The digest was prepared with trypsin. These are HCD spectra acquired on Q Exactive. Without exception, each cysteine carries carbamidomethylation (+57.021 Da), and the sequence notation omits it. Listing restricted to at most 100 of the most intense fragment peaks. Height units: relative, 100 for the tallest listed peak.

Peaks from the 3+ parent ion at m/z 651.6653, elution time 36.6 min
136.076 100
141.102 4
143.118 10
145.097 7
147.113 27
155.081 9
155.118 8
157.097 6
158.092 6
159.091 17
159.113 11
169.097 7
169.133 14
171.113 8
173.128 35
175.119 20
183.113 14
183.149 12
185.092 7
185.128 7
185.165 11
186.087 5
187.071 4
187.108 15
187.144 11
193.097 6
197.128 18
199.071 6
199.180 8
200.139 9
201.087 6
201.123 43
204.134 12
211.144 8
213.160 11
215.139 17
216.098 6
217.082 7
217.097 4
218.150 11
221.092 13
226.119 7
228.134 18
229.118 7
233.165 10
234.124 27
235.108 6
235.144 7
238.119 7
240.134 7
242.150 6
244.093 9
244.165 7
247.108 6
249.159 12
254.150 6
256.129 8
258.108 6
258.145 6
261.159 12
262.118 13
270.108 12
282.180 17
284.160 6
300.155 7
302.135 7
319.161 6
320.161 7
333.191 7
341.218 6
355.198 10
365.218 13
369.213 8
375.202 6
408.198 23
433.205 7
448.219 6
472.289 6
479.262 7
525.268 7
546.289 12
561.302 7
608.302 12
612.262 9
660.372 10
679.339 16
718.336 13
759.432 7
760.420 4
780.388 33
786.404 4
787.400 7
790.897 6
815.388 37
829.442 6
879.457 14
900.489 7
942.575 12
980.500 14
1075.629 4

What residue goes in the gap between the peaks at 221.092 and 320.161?
The interval measures 99.069 and matches valine (V), residue mass 99.068.

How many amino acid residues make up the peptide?
A total of 19 residues.

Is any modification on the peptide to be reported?
No modification to report.

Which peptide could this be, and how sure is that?
YGVAGVLVYTDPGDINDGK (probable)

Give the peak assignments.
{"immonium Y": 136.08, "y1": 147.11, "y2-NH3": 187.11, "a2": 193.10, "y2": 204.13, "b2": 221.09, "GVA internal": 228.13, "DPG internal": 270.11, "y3-NH3": 302.14, "y3": 319.16, "b3": 320.16, "AGVL internal": 341.22, "y8++": 408.20, "y4": 433.21, "b5": 448.22, "y5": 546.29, "PGDIND internal": 612.26, "b7": 660.37, "y7": 718.34, "y8": 815.39}

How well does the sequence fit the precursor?
A theoretical m/z of 651.6582 puts the error at +10.9 ppm.

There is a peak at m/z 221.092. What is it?
m/z: 221.092 | Ion: b2 | Description: the first 2 residues (YG), charge 1+

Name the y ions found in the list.
y1, y2, y3, y4, y5, y7 and y8.